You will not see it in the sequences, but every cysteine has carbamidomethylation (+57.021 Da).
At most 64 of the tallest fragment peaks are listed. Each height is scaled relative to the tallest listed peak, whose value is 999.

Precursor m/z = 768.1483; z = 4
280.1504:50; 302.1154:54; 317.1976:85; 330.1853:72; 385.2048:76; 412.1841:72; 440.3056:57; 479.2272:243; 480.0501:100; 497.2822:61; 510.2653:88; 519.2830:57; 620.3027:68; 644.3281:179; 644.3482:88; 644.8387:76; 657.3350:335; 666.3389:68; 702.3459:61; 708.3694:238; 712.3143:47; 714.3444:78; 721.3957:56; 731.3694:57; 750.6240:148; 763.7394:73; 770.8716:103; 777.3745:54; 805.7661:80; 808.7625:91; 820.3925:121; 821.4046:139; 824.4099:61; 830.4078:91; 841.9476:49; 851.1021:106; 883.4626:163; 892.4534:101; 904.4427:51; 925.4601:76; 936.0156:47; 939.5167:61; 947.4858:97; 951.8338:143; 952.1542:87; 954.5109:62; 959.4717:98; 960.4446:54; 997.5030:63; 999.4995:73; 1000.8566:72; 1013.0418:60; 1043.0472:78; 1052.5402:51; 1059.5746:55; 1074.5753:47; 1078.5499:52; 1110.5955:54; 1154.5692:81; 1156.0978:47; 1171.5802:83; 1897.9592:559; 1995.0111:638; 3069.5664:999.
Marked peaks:
317.1976 → y3 +AAR
657.3350 → y6 +PNE
820.3925 → y7 +Y
479.2272 → y8++ +H
1171.5802 → y10 +TL
1897.9592 → y17
1995.0111 → y18 +P
708.3694 → y19+++ +K
851.1021 → y23+++
947.4858 → b9
644.3281 → b12++ +KPN[+0.9840]
1052.5402 → y9-H2O
1154.5692 → y10-NH3
883.4626 → y16-NH3++
830.4078 → b8-H2O
3069.5664 → precursor
412.1841 → int. PNEA
Sequence: AFGKDEISVKPN[+0.9840]GVLDNLTLHYPNEAAR
Est. probability: 65%
Alternative assignments: AFGKDEISVKPNGVLDN[+0.9840]LTLHYPNEAAR (15%)
Too few site-determining ions to place the modification firmly.
From protein: Multifunctional fusion protein (fabZ, A0A1M5SPV4)
Residues: 235-262
Species: Flavobacterium johnsoniae

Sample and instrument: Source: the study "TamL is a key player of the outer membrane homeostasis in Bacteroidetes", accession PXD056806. This sample is of Flavobacterium johnsoniae origin. Conditions of this sample: medium: CYE medium. The digestion used trypsin. Measured on timsTOF Pro.